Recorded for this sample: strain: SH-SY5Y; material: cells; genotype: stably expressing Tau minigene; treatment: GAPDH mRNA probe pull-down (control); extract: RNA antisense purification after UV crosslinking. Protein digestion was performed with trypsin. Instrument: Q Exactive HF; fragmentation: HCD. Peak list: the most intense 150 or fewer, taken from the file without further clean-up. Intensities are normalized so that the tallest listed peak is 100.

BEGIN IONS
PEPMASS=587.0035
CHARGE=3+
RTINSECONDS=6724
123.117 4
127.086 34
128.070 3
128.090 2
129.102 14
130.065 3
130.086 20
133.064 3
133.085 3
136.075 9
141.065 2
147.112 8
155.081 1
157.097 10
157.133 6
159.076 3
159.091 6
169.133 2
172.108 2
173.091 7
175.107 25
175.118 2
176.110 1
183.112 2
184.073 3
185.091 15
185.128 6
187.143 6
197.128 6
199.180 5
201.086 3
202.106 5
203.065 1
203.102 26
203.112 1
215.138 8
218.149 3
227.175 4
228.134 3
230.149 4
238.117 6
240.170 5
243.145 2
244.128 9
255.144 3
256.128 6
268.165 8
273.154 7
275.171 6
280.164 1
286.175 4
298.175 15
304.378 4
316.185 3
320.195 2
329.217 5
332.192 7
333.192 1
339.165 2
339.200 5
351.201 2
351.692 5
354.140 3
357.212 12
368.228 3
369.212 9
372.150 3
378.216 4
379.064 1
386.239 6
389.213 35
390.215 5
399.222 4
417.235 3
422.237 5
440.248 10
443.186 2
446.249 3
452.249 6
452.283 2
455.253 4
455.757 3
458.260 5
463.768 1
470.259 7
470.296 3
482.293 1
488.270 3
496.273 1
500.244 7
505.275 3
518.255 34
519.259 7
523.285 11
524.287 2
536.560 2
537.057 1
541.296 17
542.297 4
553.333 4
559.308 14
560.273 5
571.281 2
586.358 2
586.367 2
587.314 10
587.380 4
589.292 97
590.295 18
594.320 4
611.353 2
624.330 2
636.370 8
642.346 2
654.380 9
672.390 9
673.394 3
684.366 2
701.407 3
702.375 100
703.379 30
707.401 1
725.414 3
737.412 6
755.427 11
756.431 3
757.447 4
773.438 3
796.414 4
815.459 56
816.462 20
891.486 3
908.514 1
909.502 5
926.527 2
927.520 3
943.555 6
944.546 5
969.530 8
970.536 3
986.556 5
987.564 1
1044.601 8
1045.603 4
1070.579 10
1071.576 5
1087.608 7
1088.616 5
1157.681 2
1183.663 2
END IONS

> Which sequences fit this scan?
TTLTAAITK(carb)ILAEGGGAK
Posterior probability: 0.90

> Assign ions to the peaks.
702.375 y8, 589.292 y7, 815.459 y9, 389.213 y5, 518.255 y6, 703.379 y8 13C, 203.102 b2, 175.107 a2, 816.462 y9 13C, 130.086 y1-NH3, 590.295 y7 13C, 541.296 b6-H2O, 185.091 b2-H2O, 298.175 b3-H2O, 559.308 b6, 129.102 y1-H2O, 357.212 int(LTAA), 755.427 b8-H2O, 1070.579 y11-NH3, 654.380 b7-H2O, 244.128 int(TAA), 672.390 b7, 969.530 y10-NH3, 636.370 y13++, 215.138 int(TL), 268.165 int(LTA-H2O), 147.112 y1, 500.244 y6-H2O, 173.091 int(TA), 470.259 b5-H2O, 273.154 int(TK(carb)), 332.192 y4, 1087.608 y11, 519.259 y6 13C, 187.143 int(TL-CO), 185.128 int(AI), 275.171 y3, 157.133 int(AI-CO), 386.239 int(ITK(carb)), 197.128 int(TL-H2O), 1071.576 y11-NH3 13C, 944.546 b9, 199.180 int(IL-CO), 986.556 y10, 351.692 y8++, 390.215 y5 13C, 1088.616 y11 13C, 286.175 int(LTA), 542.297 b6-H2O 13C, 227.175 int(IL), 399.222 b4-H2O, 488.270 b5, 255.144 int(TK(carb)-H2O), 970.536 y10-NH3 13C, 218.149 y2, 316.185 b3, 201.086 int(AE), 927.520 b9-NH3, 773.438 b8, 673.394 b7 13C, 368.228 int(ITK(carb)-H2O), 756.431 b8-H2O 13C, 417.235 b4, 684.366 y8-H2O, 571.281 y7-H2O, 926.527 b9-H2O, 1183.663 y12-NH3, 463.768 b9-H2O++, 176.110 a2 13C, 333.192 y4 13C, 987.564 y10 13C, 155.081 int(TA-H2O)

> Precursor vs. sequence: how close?
The calculated m/z comes out at 587.0035, for an error of 0.0 ppm.

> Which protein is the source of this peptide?
Elongation factor Tu, mitochondrial (TUFM, P49411), residues 74 to 91.

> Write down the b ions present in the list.
b2, b3, b4, b5, b6, b7, b8 and b9.

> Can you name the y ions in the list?
y1, y2, y3, y4, y5, y6, y7, y8, y9, y10, y11 and y13.